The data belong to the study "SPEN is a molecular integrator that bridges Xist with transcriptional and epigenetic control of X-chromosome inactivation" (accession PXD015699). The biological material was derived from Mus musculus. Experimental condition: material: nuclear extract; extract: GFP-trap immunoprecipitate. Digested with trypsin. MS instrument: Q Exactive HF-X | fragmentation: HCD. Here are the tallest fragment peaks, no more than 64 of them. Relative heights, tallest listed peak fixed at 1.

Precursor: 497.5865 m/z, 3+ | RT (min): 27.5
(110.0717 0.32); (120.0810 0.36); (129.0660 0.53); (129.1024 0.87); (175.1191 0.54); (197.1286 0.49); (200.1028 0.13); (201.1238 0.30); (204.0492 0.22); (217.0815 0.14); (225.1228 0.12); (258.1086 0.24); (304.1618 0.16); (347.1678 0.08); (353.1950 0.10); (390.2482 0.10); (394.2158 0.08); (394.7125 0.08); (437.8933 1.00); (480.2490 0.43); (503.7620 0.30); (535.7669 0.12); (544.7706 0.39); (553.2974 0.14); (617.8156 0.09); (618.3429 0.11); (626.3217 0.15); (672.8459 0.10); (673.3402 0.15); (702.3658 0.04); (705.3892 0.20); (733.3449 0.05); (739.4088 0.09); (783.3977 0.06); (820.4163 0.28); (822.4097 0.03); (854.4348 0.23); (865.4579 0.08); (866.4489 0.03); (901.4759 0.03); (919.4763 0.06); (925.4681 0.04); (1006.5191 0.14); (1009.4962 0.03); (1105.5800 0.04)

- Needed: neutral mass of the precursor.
  The neutral mass is 1489.738 Da, from (m/z − 1.00728) × 3.

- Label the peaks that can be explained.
  129.0660	b2+
129.1024	y1-H2O+
353.1950	y6++
390.2482	y3+
503.7620	y9++
553.2974	y10++
617.8156	y11++
672.8459	y12-H2O++
673.3402	y12-NH3++
705.3892	y6+
820.4163	y7+
901.4759	y8-H2O+
919.4763	y8+
1006.5191	y9+
1105.5800	y10+

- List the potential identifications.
  1) GAQEVSVDSEVSRK: 99%

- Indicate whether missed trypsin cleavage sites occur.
  missed=1; after R13.

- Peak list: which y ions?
  y3, y6, y7, y8, y9, y10 and y11.

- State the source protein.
  Biorientation of chromosomes in cell division protein 1-like 1 (Bod1l, E9Q6J5), residues 1222 to 1235.